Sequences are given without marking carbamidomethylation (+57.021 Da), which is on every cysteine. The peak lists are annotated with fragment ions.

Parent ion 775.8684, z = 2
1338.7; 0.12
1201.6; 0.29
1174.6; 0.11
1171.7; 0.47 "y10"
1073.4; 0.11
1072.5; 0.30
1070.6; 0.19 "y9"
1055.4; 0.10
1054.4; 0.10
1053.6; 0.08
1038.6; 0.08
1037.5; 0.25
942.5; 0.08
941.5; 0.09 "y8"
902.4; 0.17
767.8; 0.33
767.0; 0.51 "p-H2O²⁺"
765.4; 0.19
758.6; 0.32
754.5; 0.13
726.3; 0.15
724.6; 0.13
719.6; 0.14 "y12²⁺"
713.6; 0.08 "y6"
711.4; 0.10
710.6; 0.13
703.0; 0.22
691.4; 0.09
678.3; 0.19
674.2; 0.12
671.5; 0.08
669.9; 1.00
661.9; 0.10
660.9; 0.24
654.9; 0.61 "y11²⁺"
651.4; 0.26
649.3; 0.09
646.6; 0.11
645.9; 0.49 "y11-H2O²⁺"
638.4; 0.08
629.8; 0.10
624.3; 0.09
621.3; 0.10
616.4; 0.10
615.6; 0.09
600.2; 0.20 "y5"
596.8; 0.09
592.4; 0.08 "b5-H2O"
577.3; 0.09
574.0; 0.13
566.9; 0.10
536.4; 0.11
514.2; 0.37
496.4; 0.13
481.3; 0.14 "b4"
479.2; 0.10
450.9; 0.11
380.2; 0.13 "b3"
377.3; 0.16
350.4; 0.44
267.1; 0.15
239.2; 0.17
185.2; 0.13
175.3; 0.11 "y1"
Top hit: IEHTENNLSSNHR - 99%
PTMs: none
Elemental formula: C62H99N23O24
Mass error: -0.7 ppm
Matched intensity: 27%
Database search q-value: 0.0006
Species: Homo sapiens

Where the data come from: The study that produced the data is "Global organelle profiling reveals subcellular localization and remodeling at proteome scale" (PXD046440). The study's record names Homo sapiens and Human coronavirus OC43. The study maps the subcellular location of human proteins by immuno-capture of organelles and subcellular structures from HEK293 cells carrying CRISPR-introduced endogenous tags, followed by mass spectrometry. It also profiles how protein localization changes after infection with coronavirus OC43. A centrifugation-based nuclear/organelle/cytosol fractionation complements the immunoprecipitations. Conditions of this sample: strain: HEK293; material: cells. The digest was prepared with trypsin. The fragmentation method was HCD, and the measurements were made on Orbitrap Fusion Lumos. The fragment scans are low resolution (about ±0.5 m/z).